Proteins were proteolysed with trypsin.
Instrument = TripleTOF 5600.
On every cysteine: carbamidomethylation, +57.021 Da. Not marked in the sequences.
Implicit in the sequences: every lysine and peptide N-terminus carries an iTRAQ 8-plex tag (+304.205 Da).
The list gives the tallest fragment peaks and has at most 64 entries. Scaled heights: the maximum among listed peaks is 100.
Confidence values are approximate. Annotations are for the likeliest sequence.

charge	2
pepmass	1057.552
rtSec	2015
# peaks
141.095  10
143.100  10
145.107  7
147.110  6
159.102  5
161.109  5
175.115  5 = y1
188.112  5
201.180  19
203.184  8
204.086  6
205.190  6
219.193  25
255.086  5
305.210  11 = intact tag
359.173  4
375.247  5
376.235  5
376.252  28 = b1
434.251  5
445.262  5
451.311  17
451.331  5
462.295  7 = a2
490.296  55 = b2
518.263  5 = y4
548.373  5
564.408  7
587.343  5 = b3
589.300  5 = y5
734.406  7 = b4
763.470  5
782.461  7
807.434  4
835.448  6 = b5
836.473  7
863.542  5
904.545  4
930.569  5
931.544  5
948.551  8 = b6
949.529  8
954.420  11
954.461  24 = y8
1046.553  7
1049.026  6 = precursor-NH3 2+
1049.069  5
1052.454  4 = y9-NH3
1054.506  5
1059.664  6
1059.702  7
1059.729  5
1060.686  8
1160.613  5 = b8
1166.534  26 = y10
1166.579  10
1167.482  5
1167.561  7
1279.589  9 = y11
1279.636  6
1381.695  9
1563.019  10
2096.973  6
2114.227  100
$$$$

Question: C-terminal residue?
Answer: R (arginine).

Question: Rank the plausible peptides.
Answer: ANPFTLPDAYMASQQR
Est. probability: 90%